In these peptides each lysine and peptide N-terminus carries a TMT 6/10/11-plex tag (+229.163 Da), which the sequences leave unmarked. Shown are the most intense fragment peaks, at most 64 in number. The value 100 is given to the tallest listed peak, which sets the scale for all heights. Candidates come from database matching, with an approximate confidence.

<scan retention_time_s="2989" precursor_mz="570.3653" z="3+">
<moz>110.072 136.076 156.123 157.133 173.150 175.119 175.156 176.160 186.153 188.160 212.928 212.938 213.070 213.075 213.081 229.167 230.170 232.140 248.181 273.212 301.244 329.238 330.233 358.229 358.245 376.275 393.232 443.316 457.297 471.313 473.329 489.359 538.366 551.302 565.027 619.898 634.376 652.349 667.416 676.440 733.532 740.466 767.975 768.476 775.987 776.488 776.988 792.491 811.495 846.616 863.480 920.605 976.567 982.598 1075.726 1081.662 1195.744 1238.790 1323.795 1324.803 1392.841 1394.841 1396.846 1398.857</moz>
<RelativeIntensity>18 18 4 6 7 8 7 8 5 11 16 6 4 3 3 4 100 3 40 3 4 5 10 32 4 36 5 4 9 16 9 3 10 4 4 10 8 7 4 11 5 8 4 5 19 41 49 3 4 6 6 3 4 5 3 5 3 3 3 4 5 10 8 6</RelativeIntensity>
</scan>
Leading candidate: QIYTQLKK
How sure: 99%
Modified residues: only the fixed ones | Formula: C71[13C]12H140N15[15N]3O19 | Error: -6.7 ppm | Matched intensity: 42% | Bonds covered: 6 of 7 | Taxon: Equus caballus
Ion assignments: 136.08 immonium Y | 230.17 intact tag | 330.23 a1 | 358.23 b1 | 376.28 y1 | 443.32 a2 | 471.31 b2 | 538.37 y5++ | 619.90 y6++ | 634.38 b3 | 667.42 b7++ | 676.44 y7++ | 733.53 y2 | 846.62 y3 | 863.48 b5 | 976.57 b6 | 1075.73 y5 | 1238.79 y6

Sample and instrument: Organism(s): Equus caballus. Sample conditions: strain: Warmblood; material: gluteus medius muscle; mixed groups: myofibrillar myopathy and control horses in one TMT10 set; extract: RIPA buffer protein extract, tryptic peptides. Digestion: trypsin. The mass spectrometer was Q Exactive HF.